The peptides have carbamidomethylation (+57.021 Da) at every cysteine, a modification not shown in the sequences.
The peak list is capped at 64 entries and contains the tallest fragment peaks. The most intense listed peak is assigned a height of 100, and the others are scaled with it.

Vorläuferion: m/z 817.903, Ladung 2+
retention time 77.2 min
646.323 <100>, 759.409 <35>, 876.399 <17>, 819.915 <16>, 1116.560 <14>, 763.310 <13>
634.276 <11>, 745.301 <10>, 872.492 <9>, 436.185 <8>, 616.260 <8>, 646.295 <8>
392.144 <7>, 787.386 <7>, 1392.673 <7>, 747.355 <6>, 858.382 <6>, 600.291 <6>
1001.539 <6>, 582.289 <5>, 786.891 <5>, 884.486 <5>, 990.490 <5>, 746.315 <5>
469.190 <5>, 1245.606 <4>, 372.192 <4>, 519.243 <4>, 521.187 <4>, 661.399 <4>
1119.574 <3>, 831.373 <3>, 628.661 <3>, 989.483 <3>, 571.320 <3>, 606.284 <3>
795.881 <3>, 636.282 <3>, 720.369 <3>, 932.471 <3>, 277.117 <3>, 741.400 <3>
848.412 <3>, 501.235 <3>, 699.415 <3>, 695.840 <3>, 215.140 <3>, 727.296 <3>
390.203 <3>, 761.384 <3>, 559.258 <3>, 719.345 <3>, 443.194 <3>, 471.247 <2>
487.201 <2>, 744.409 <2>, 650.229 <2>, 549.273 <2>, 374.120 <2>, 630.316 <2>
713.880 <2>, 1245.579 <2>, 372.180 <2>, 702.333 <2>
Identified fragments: y5 (646.323) | y6 (759.409) | b7 (876.399) | y9 (1116.560) | b6 (763.310) | b5 (634.276) | b6-H2O (745.301) | y7 (872.492) | y3 (436.185) | b5-H2O (616.260) | int. FED (392.144) | y11 (1392.673) | b7-H2O (858.382) | y8 (1001.539) | y10 (1245.606) | b3-H2O (372.192) | b4 (519.243) | int. FEDE (521.187) | b8 (989.483) | int. FE (277.117) | y6-H2O (741.400) | b4-H2O (501.235) | a2 (215.140) | b3 (390.203) | int. DELI (471.247) | int. EDEL (487.201) | y4 (549.273) | int. EDE (374.120)
Ranking:
1. EIFEDELIPLCEK, 99%
Formula: C73H115N15O25S | Matched intensity: 67% | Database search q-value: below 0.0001 | Measured neutral mass: 1633.791 Da | Order not shown by the fragments: E1-I2, C11-K13

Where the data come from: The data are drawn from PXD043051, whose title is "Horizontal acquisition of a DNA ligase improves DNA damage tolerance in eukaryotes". Source species: Adineta vaga. The digesting enzyme was trypsin. Acquisition instrument: timsTOF Pro.